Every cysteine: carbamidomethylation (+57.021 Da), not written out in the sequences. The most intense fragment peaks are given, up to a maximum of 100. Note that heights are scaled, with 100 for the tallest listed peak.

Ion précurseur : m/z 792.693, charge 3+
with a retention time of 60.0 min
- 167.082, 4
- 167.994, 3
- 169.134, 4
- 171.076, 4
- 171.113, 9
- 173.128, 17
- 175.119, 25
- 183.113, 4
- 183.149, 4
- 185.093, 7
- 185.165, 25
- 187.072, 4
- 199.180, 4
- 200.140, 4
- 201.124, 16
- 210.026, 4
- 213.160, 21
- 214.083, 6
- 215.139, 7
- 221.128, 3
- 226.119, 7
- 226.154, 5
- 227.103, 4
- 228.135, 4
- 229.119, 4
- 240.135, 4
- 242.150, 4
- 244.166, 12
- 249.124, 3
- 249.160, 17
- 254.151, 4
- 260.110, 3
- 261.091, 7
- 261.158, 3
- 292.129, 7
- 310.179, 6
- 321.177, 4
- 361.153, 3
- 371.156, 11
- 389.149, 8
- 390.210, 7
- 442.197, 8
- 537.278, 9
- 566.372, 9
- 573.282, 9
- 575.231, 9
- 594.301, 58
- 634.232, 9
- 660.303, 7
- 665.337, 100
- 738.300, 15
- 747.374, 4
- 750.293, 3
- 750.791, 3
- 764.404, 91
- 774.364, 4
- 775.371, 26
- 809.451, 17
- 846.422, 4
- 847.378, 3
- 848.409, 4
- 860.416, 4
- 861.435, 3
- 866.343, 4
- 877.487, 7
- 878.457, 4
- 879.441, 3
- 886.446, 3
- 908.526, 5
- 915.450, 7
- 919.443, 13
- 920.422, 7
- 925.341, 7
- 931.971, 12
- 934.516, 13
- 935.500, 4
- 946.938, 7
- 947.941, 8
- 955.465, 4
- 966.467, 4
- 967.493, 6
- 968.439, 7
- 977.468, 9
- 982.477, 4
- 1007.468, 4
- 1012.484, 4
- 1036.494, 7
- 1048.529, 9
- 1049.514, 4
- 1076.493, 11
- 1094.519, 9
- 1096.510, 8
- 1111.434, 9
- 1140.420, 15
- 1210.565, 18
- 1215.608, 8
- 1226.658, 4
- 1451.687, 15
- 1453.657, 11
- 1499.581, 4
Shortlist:
1. AGMEWYQTCSNNGLVAGFQSR (0.90)
Modifications: only the fixed ones
Monoisotopic mass: 2375.0423 Da
Share of listed intensity explained: 38%
From protein: Dermatopontin (DPT, Q07507)
Protein positions: 98-118
Organism: Homo sapiens
Observed mass: 2375.057 Da
Order not fixed by the main ion series: A1-M3, T8-N12, Q19-S20
Marked peaks: 175.119 (y1), 390.210 (y3), 537.278 (y4), 594.301 (y5), 665.337 (y6), 764.404 (y7), 877.487 (y8), 934.516 (y9), 260.110 (b3), 389.149 (b4), 575.231 (b5), 738.300 (b6), 866.343 (b7), 1499.581 (b13), 747.374 (y7-17), 573.282 (y11-17^2), 361.153 (a4), 228.135 (internal VAG)

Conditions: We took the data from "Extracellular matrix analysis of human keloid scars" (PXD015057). The sample comes from Homo sapiens. Experimental condition: material: dermis (de-epithelialized skin); extract: 0.5 M sodium chloride (loosely bound ECM fraction). The peptides result from digestion with trypsin. Data were collected on Q Exactive.